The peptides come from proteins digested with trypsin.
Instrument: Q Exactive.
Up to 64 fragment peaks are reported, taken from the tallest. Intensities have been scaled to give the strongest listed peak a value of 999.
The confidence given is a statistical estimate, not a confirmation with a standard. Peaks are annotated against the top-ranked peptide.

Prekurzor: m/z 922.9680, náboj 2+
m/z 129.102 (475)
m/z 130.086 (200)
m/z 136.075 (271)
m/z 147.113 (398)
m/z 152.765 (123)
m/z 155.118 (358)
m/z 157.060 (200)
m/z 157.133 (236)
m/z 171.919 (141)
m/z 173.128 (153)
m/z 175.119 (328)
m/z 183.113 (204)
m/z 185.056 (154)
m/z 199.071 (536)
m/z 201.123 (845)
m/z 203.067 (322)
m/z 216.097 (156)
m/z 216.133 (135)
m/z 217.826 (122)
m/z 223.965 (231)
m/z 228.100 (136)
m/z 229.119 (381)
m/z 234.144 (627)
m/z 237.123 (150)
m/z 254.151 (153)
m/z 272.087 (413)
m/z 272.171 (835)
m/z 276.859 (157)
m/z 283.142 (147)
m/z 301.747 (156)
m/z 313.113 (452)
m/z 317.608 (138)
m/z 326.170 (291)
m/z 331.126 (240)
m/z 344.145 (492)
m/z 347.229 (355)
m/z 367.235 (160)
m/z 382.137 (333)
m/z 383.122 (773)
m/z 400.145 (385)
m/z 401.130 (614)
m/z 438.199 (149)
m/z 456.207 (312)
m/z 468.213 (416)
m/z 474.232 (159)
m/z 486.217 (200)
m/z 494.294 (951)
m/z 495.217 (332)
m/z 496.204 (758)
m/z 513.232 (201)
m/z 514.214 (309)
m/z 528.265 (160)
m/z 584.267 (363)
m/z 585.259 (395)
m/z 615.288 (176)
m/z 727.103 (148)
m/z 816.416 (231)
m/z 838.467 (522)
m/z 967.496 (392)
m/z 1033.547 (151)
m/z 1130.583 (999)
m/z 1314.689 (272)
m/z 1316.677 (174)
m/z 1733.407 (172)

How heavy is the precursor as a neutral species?
Mass (neutral) 1843.921 Da, computed as (m/z − 1.00728) × 2.

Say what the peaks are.
| m/z | ion |
|---|---|
| 147.113 | y(1) +K |
| 234.144 | y(2) +S |
| 347.229 | y(3) +L |
| 494.294 | y(4) +F |
| 838.467 | y(8) |
| 967.496 | y(9) +E |
| 1130.583 | y(10) +Y |
| 1314.689 | y(12) +AL |
| 216.097 | b(2) +QS |
| 331.126 | b(3) +D |
| 129.102 | y(1)-H2O |
| 130.086 | y(1)-NH3 |
| 216.133 | y(2)-H2O |
| 199.071 | b(2)-NH3 |
| 313.113 | b(3)-H2O |
| 400.145 | b(4)-H2O |
| 401.130 | b(4)-NH3 |
| 513.232 | b(5)-H2O |
| 514.214 | b(5)-NH3 |
| 584.267 | b(6)-H2O |
| 585.259 | b(6)-NH3 |
| 173.128 | SI-CO internal |
| 183.113 | SI-H2O internal |
| 185.056 | SD-H2O internal |
| 201.123 | SI internal |
| 203.067 | SD internal |
| 136.075 | imm Y |

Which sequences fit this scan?
QSDSIALYETGSVFLSK
Confidence: 0.99

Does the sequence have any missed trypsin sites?
There are none.

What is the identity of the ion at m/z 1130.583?
m/z 1130.583, ion y(10), the last 10 residues (YETGSVFLSK), charge 1+.

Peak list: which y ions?
y1, y2, y3, y4, y8, y9, y10 and y12.

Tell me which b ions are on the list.
b2 and b3.